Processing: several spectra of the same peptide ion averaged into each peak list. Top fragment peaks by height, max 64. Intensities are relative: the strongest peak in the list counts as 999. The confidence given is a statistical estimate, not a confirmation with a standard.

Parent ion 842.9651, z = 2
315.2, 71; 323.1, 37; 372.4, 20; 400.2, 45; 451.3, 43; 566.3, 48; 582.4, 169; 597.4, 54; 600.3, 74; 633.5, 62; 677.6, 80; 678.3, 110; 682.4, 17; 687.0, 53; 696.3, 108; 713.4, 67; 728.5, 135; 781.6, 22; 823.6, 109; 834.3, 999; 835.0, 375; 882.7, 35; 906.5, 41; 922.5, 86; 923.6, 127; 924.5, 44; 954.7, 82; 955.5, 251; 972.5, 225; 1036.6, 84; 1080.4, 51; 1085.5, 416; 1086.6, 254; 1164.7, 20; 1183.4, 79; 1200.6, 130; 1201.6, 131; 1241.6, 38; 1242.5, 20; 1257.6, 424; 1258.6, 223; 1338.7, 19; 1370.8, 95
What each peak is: [(972.5, "y8"), (1085.5, "y9 +I"), (1200.6, "y10 +D"), (1257.6, "y11 +G"), (1370.8, "y12 +L"), (315.2, "b3 +SLN"), (600.3, "b6 +LGD"), (713.4, "b7 +I"), (954.7, "y8-H2O"), (955.5, "y8-NH3"), (582.4, "b6-H2O"), (696.3, "b7-NH3"), (823.6, "b8-H2O"), (922.5, "b9-H2O"), (923.6, "b9-NH3"), (1036.6, "b10-NH3"), (1164.7, "b11-H2O"), (400.2, "a4"), (834.3, "precursor-H2O 2+"), (924.5, "b9-NH3 M+1"), (1086.6, "y9 M+1"), (1258.6, "y11 M+1")]
Candidate: SLNLGDIQVLENNKK
Certainty: good
Chemical formula: C72H125N21O25; Matched intensity: 74%; Cleavages seen: 5 of 14; Stretches of unproven order: S1-N3, Q8-K15

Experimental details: The biological material was derived from Plasmodium falciparum. The spectra were recorded with CID fragmentation. Fragments were measured at unit resolution, so match them within 0.5 m/z.